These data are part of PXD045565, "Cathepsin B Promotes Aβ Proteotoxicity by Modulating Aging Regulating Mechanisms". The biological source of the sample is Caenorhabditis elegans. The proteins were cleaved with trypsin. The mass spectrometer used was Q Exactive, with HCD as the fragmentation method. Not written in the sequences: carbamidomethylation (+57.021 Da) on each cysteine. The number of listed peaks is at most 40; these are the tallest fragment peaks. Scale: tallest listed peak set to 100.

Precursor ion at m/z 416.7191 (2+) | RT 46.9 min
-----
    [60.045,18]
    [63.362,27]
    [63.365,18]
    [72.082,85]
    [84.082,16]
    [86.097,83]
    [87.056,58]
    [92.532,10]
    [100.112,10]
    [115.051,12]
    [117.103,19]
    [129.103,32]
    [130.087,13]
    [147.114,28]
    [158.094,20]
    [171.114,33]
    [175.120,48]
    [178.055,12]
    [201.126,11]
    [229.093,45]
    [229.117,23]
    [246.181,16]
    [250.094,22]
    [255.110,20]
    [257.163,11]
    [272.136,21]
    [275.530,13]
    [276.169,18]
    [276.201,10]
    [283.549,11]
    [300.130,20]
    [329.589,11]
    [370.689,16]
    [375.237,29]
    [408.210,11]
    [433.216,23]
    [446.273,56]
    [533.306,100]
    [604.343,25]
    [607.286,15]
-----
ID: GGNASAVTR (confident)
Modifications: none
Formula: C32H57N13O13
Theoretical neutral mass: 831.4199 Da
Precursor mass error: +4.5 ppm
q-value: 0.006
Protein match: Isocitrate dehydrogenase [NADP] (idh-1, H9G2T4)
Protein positions: 404-412
Taxon: Caenorhabditis elegans
Neutral mass: 831.424 Da
Order not fixed by the main ion series: none
Peak assignments:
- y5, 533.306
- immonium V, 72.082
- a2, 87.056
- y4, 446.273
- y1, 175.120
- b3, 229.093
- internal AV, 171.114
- y3, 375.237
- y6, 604.343
- a4, 272.136
- y1-NH3, 158.094
- b4, 300.130
- y2, 276.169
- immonium S, 60.045
- b2, 115.051
- p-NH3++, 408.210
- internal VT, 201.126